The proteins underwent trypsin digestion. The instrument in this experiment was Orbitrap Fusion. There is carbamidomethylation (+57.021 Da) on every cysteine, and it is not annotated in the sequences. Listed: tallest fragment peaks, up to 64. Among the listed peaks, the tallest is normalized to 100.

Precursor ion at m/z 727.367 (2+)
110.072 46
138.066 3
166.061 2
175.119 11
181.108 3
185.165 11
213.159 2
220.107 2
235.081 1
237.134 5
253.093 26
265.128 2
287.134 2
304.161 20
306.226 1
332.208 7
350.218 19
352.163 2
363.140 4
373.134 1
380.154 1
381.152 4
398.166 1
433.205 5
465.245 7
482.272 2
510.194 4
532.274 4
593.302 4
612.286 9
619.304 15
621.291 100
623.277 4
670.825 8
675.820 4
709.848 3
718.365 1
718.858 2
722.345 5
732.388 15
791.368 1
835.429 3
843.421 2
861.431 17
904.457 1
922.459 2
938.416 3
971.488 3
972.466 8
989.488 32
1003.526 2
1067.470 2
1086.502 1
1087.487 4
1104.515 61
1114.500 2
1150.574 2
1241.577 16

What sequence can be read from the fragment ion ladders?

Precursor m/z 727.367, charge 2+, neutral mass 1452.719 Da.

We read the y series from the C-terminus, starting from water plus a proton (19.018):
y1 175.119: +156.101 = R
y2 304.161: +129.042 = E
y3 433.205: +129.044 = E
y4 532.274: +99.069 = V
y5 619.304: +87.030 = S
y6 732.388: +113.084 = L/I
y7 861.431: +129.043 = E
y8 989.488: +128.057 = Q
y9 1104.515: +115.027 = D
y10 1241.577: +137.062 = H
Step from the last y ion to MH+: 212.15 = possibly L/I + V

b series, read from the N-terminus, beginning at a proton (1.007):
b2 213.159: +212.152 = possibly L/I + V
b3 350.218: +137.059 = H
b4 465.245: +115.027 = D
b5 593.302: +128.057 = Q
b6 722.345: +129.043 = E
b7 835.429: +113.084 = L/I
b8 922.459: +87.030 = S
b10 1150.574: +228.115 = possibly D + L/I, or E + V
Difference between MH+ less water and the last b ion: 285.14 = possibly E + R, or V + W

Together the steps give <gap 212.152>HDQELSVEER, with each open stretch written as its mass. Mass does not tell L from I, so L stands for either.

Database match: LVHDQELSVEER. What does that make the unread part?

LV accounts for the 212.152 gap (calc. 212.152).
Whole peptide: calculated 1452.721 Da, measured 1452.719.

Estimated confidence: near certain, 99%
Annotation: imm(H) = 110.072, y1 = 175.119, a2 = 185.165, b2 = 213.159, internal-VH = 237.134, internal-HD = 253.093, y2-NH3 = 287.134, y2 = 304.161, b3-H2O = 332.208, b3 = 350.218, internal-VHD = 352.163, internal-DQE = 373.134, internal-HDQ = 381.152, y3 = 433.205, b4 = 465.245, internal-HDQE = 510.194, y4 = 532.274, b5 = 593.302, y10-H2O++ = 612.286, y5 = 619.304, y10++ = 621.291, y11++ = 670.825, parent-H2O++ = 718.365, parent-NH3++ = 718.858, b6 = 722.345, y6 = 732.388, b7 = 835.429, y7-H2O = 843.421, y7 = 861.431, b8-H2O = 904.457, b8 = 922.459, y8-NH3 = 972.466, y8 = 989.488, b9-H2O = 1003.526, y9-H2O = 1086.502, y9-NH3 = 1087.487, y9 = 1104.515, b10 = 1150.574, y10 = 1241.577